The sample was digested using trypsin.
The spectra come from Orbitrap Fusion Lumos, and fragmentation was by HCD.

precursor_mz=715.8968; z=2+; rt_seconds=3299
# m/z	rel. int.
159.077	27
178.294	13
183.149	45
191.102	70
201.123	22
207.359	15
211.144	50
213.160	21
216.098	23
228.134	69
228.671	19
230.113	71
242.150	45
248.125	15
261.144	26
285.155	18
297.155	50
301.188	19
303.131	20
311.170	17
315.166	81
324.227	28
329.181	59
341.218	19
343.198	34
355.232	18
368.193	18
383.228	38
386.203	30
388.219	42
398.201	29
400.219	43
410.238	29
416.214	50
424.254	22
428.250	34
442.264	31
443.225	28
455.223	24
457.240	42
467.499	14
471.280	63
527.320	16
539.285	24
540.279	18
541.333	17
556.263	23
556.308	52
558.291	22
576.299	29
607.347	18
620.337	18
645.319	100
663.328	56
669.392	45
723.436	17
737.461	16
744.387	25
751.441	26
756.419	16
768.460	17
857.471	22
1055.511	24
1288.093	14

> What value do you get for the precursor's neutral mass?
From (m/z − 1.00728) × 2 we get 1429.779 Da.

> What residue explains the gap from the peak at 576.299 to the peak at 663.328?
That is a gap of 87.029, so it matches serine (S) (residue mass 87.032).

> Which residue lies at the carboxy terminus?
The residue is alanine (A).

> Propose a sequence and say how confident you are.
INSLQLVSTGGLGTA
Assignment confidence: high, 99%

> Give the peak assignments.
191.102,y2
248.125,y3
576.299,y7
663.328,y8
228.134,b2
315.166,b3
428.250,b4
556.308,b5
669.392,b6
768.460,b7
230.113,y3-18
343.198,y4-18
400.219,y5-18
457.240,y6-18
558.291,y7-18
645.319,y8-18
744.387,y9-18
857.471,y10-18
297.155,b3-18
410.238,b4-18
539.285,b5-17
751.441,b7-17
159.077,int(TG)
201.123,int(SL)
213.160,int(LV)
216.098,int(TGG)
242.150,int(LQ)
285.155,int(GGLG)
303.131,int(STGG)
311.170,int(SLQ-18)
329.181,int(SLQ)
341.218,int(QLV)
355.232,int(LQL)
442.264,int(SLQL)
443.225,int(NSLQ)

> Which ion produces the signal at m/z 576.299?
m/z 576.299 is y7: the last 7 residues (TGGLGTA), charge 1+.

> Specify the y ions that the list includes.
y2, y3, y7 and y8.

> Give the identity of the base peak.
Peak m/z 645.319 -> y8-18: the last 8 residues (STGGLGTA), charge 1+ after loss of water.

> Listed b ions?
b2, b3, b4, b5, b6 and b7.